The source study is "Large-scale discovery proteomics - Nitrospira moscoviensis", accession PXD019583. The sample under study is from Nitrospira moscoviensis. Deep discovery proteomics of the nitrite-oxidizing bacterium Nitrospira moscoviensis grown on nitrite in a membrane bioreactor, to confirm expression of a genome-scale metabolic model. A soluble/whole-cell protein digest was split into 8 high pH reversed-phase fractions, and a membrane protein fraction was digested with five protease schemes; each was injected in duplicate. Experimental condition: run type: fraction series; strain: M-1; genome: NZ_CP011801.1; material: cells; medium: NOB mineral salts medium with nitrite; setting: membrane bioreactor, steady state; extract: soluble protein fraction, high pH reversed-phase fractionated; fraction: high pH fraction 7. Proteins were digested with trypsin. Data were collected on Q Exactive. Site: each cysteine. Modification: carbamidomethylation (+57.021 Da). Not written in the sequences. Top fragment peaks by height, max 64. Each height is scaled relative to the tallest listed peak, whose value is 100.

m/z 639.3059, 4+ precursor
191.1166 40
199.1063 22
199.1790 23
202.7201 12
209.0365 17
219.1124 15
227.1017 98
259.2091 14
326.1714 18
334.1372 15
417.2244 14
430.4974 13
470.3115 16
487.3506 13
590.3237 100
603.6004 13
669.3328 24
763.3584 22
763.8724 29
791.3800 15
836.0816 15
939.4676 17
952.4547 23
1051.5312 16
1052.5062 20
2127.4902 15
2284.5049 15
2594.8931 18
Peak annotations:
590.3237,y10++
763.3584,y13++ +ACD
219.1124,b2+ +FA
334.1372,b3+ +D
191.1166,a2+
Proposed peptide: FADALCTHLACDPQRPMAQVPR [60%]
Neutral mass: 2553.194 Da